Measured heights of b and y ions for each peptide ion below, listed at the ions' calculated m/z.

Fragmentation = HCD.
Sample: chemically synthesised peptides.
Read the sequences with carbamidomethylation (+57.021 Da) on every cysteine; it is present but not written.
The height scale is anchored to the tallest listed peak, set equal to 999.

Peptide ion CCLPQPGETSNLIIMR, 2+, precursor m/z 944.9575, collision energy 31
175.1190 195 y(1)+
306.1594 94 y(2)+
321.0686 868 b(2)+
434.1526 617 b(3)+
531.2054 42 b(4)+
532.3276 34 y(4)+
615.8292 198 y(11)++
645.4116 23 y(5)+
659.2640 72 b(5)+
728.3848 97 y(13)++
759.4545 9 y(6)+
784.9269 27 y(14)++
846.4866 95 y(7)+
942.3808 14 b(8)+
947.5342 109 y(8)+
1076.5769 41 y(9)+
1133.5983 110 y(10)+
1230.6511 999 y(11)+
1358.7097 77 y(12)+
1455.7625 634 y(13)+
1568.8464 27 y(14)+

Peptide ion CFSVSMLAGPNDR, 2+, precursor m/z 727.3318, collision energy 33
175.1190 999 y(1)+
308.1064 203 b(2)+
395.1384 169 b(3)+
501.2416 85 y(4)+
558.2631 358 y(5)+
629.3002 289 y(6)+
742.3842 167 y(7)+
873.4247 119 y(8)+
960.4567 186 y(9)+
1146.5571 88 y(11)+

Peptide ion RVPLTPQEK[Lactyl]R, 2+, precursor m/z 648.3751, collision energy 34
175.1190 636 y(1)+
256.1768 304 b(2)+
375.2350 854 y(2)+
466.3136 75 b(4)+
520.7904 124 y(8)++
567.3613 314 b(5)+
570.3246 73 y(9)++
729.3890 245 y(5)+
792.4727 118 b(7)+
830.4366 65 y(6)+
921.5153 778 b(8)+
1040.5735 999 y(8)+
1121.6313 209 b(9)+
1139.6418 507 y(9)+